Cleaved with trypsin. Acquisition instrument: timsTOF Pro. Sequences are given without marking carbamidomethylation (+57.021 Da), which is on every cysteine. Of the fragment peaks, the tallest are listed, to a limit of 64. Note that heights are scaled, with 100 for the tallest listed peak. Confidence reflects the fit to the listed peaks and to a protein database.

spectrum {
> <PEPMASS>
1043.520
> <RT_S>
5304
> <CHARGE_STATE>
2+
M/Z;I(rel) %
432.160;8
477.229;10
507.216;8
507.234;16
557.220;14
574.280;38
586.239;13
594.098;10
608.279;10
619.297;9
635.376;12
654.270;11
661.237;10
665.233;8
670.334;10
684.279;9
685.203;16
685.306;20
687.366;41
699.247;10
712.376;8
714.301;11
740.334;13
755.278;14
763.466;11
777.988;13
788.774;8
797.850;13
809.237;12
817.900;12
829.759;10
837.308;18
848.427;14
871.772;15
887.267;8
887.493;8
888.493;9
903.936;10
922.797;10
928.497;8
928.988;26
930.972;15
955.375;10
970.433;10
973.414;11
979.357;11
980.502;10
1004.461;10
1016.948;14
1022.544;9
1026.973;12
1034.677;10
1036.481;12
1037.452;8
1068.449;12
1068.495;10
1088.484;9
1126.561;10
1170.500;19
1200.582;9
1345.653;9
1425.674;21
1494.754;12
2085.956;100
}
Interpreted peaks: [(477.229, "y4"), (574.280, "y5"), (687.366, "y6"), (887.493, "y8"), (670.334, "y6-17"), (654.270, "b6-18"), (955.375, "b8-18"), (1068.449, "b9-18"), (1494.754, "b13-18"), (888.493, "y8 13C")]
Top candidate: ETPSQEDWLISILPENSK (60%) / anything else (40%)
Measured neutral mass: 2085.025 Da